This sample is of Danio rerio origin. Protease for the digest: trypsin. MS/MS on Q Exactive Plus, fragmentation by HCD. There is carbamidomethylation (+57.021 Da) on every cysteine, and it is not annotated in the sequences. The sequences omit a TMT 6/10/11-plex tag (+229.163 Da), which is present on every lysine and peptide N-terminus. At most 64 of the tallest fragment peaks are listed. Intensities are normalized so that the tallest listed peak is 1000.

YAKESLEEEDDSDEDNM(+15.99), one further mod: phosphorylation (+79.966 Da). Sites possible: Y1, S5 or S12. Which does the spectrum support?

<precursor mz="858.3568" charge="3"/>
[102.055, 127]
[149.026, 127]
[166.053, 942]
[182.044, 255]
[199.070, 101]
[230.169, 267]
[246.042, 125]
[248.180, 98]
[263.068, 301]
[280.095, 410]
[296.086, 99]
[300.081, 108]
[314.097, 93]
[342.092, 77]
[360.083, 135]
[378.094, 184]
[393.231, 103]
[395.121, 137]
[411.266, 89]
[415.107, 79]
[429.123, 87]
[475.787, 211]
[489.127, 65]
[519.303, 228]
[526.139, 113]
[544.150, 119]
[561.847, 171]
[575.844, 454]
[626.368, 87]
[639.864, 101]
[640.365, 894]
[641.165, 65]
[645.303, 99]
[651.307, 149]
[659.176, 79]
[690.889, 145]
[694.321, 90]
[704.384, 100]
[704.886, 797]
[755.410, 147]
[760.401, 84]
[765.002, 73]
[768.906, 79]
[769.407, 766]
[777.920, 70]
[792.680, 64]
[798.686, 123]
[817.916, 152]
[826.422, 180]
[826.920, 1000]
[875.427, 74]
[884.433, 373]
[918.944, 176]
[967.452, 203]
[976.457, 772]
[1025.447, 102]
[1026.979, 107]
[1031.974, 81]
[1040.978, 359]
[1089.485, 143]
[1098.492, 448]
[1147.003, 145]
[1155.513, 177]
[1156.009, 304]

The observation of b7(2+) at 640.365, b8(2+) at 704.886 and b10(2+) at 826.920 is consistent with S12 and inconsistent with S5. Placement on S12 fits b7(2+) at 640.365, b8(2+) at 704.886 and b10(2+) at 826.920; placement on Y1 does not. The answer is S12, corresponding to YAKESLEEEDDS(+79.97)DEDNM(+15.99).

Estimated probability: 0.99
Assignments:
102.055: imm(E)
166.053: y1
230.169: intact tag
263.068: y2-NH3
280.095: y2
378.094: y3-NH3
393.231: b1
395.121: y3
411.266: b3(2+)
475.787: b4(2+)
519.303: b5(2+)
575.844: b6(2+)
640.365: b7(2+)
704.886: b8(2+)
760.401: b9-H2O(2+)
769.407: b9(2+)
817.916: b10-H2O(2+)
826.920: b10(2+)
875.427: b11-H2O(2+)
884.433: b11(2+)
918.944: b12-H3PO4(2+)
976.457: b13-H3PO4(2+)
1025.447: b13(2+)
1040.978: b14-H3PO4(2+)
1098.492: b15-H3PO4(2+)
1155.513: b16-H3PO4(2+)
1156.009: b16-H3PO4(2+) isotope